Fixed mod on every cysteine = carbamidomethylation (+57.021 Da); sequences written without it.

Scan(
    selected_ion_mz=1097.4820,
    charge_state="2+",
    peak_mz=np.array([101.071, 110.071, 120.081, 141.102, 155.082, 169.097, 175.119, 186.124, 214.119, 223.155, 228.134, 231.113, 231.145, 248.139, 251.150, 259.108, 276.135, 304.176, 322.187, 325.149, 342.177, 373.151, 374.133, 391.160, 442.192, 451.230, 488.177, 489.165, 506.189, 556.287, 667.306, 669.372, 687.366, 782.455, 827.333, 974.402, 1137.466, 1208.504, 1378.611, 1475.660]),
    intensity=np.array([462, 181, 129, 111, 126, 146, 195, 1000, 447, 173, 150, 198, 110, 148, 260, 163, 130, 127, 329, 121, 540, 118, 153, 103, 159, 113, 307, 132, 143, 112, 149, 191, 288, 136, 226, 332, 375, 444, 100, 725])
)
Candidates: {"NVQFDDPGLAYFCSEEFR": 0.99}
PTMs: only the fixed ones
Precursor mass error: +1.0 ppm
Share of listed intensity explained: 69%
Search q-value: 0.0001
Precursor neutral mass: 2192.949 Da
Fragment ions: 175.12 = y1 | 322.19 = y2 | 451.23 = y3 | 667.31 = y5 | 827.33 = y6 | 974.40 = y7 | 1137.47 = y8 | 1208.50 = y9 | 1378.61 = y11 | 1475.66 = y12 | 214.12 = b2 | 342.18 = b3 | 304.18 = y2-H2O | 325.15 = b3-NH3 | 186.12 = a2 | 155.08 = internal PG | 228.13 = internal VQ | 248.14 = internal QF-CO | 276.14 = internal QF | 391.16 = internal QFD | 506.19 = internal QFDD | 101.07 = immonium Q | 120.08 = immonium F

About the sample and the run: The specimen is from Neurospora crassa. Sample details: strain: FGSC 2489; genotype: wild type; medium: Vogel's salts, pre-grown on 2% sucrose; treatment: glucomannodextrins; dose: 2 mM; time: 2 minute. The digest was prepared with trypsin. Spectra from Q Exactive.